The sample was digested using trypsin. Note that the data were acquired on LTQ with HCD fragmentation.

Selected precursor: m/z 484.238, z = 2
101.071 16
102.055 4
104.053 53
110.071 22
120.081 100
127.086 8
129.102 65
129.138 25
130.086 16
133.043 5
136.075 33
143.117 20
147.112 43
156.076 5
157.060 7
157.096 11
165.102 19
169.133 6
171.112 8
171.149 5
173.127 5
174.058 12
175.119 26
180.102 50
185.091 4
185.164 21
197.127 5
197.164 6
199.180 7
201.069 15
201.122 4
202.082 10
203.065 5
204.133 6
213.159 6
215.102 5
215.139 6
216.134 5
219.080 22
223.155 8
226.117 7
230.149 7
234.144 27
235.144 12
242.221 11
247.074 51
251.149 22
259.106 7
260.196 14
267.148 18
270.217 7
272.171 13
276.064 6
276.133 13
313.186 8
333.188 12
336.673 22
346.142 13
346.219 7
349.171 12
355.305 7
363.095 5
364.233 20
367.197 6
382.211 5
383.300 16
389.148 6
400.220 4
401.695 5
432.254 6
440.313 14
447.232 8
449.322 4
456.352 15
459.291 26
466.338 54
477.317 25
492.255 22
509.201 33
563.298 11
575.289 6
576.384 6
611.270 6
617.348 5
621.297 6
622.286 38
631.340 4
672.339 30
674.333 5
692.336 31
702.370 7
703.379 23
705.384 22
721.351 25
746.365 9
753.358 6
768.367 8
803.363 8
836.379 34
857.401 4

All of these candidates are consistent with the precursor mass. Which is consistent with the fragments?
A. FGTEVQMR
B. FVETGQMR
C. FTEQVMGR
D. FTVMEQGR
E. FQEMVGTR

E = FQEMVGTR. In terms of matched b and y ions, the counts are 2 for A, 1 for B, 1 for C, 1 for D and 6 for E.

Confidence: secure
What each peak is: 101.071 (imm Q); 102.055 (imm E); 104.053 (imm M); 120.081 (imm F); 175.119 (y1); 259.106 (b2-NH3); 276.133 (b2); 333.188 (y3); 401.695 (y7-H2O(2+)); 432.254 (y4); 563.298 (y5); 674.333 (y6-H2O); 692.336 (y6); 803.363 (y7-NH3)
Likely co-fragmented peptide: MDVLC(cam)DSK, charge 2, m/z 484.21; its peaks: 147.112 (y1); 234.144 (y2); 247.074 (b2); 346.142 (b3); 349.171 (y3); 509.201 (y4); 622.286 (y5); 721.351 (y6); 836.379 (y7)